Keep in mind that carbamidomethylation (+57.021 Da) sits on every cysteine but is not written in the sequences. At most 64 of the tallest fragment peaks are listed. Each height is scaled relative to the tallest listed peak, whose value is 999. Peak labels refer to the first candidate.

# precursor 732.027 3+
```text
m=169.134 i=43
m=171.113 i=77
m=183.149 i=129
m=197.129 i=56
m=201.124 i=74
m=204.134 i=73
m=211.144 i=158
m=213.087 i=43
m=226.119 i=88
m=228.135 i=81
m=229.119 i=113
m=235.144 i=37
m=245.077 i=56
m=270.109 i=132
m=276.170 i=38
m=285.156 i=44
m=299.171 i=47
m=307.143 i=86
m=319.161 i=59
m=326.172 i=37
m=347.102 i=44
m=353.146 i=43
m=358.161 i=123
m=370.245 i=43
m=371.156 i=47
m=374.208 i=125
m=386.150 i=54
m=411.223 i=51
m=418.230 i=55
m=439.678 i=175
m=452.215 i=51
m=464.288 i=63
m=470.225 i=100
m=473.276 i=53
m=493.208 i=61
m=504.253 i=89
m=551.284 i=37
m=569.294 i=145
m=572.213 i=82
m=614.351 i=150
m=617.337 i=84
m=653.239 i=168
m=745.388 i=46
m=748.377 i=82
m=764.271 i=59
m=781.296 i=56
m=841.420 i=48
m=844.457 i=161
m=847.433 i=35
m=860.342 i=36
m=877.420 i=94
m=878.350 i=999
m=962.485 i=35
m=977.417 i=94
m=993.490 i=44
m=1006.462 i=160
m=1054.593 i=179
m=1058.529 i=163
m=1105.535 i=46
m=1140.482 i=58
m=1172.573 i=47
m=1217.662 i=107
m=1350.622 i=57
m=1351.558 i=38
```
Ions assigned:
  307.143 y2 +CK
  493.208 y4 +GE
  653.239 y5 +C
  781.296 y6 +Q
  878.350 y7 +P
  439.678 y7^2
  977.417 y8 +V
  1140.482 y9 +Y
  1350.622 y11 +PL
  276.170 b2 +FK
  745.388 b7
  844.457 b8 +V
  1054.593 b10 +PL
  1217.662 b11 +Y
  764.271 y6-17
  860.342 y7-18
  270.109 int(PGD)
  347.102 int(CGE)
  371.156 int(PGDT)
  374.208 int(PLY)
  386.150 int(PQC)
  470.225 int(PGDTV)
  473.276 int(VPLY)
  569.294 int(PGDTVV)
  572.213 int(PQCGE)
Best match: FKPGDTVVPLYVPQCGECK, 99%
Mods: only the fixed ones; Cleavages seen: 10 of 18; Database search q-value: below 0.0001; Residues whose order the peaks leave open: F1-K2, P3-V7, P9-L10, G16-E17, C18-K19

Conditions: The origin of the sample is Dicentrarchus labrax. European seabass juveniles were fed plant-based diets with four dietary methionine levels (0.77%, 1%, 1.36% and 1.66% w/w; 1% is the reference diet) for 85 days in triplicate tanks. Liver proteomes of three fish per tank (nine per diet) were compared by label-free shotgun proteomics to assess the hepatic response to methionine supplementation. Conditions of this sample: material: liver; time: 85 days of feeding. The proteins were cleaved with trypsin. Spectra were acquired on Q Exactive.